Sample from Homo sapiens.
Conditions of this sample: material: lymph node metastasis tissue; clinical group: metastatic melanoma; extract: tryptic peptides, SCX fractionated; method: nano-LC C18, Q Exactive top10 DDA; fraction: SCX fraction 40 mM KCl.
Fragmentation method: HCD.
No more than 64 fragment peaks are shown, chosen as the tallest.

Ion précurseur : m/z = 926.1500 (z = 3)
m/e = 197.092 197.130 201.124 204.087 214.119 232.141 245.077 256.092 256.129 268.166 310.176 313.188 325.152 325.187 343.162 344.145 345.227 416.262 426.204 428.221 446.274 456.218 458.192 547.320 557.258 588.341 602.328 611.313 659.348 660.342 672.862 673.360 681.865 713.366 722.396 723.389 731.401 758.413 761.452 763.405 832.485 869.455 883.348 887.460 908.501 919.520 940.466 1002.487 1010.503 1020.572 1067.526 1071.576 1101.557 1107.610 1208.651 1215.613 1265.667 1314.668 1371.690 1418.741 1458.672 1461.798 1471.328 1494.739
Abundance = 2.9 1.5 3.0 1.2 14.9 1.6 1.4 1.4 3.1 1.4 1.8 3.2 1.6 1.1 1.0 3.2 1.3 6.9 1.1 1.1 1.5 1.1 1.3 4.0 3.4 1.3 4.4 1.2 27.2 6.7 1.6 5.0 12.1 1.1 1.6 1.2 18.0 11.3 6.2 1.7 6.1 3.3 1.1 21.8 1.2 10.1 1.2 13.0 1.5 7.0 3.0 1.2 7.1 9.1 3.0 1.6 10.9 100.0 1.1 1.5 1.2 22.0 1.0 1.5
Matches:
#1 [Carbamyl]-VGTDEEPLQFRVPGTSTSATLTGLTR - 90%
Mods: carbamylation on the N-terminus
Chemical formula: C118H194N34O43
Calculated mass: 2775.4039 Da
Matched intensity: 31%
Bond coverage: 11 of 25
Source protein: Fibronectin (FN1, P02751)
Protein's organism: Homo sapiens
Observed mass: 2775.428 Da
Fragment assignments: 256.129 (int PGT); 343.162 (int PGTS); 446.274 (y(4)); 547.320 (y(5)); 672.862 (y(14)-H2O^2); 673.360 (y(14)-NH3^2); 681.865 (y(14)^2); 722.396 (y(15)-H2O^2); 731.401 (y(15)^2); 761.452 (y(7)); 832.485 (y(8)); 919.520 (y(9)); 1020.572 (y(10)); 1107.610 (y(11)); 1208.651 (y(12)); 1265.667 (y(13)); 1461.798 (y(15)); 1494.739 (b(13)-NH3)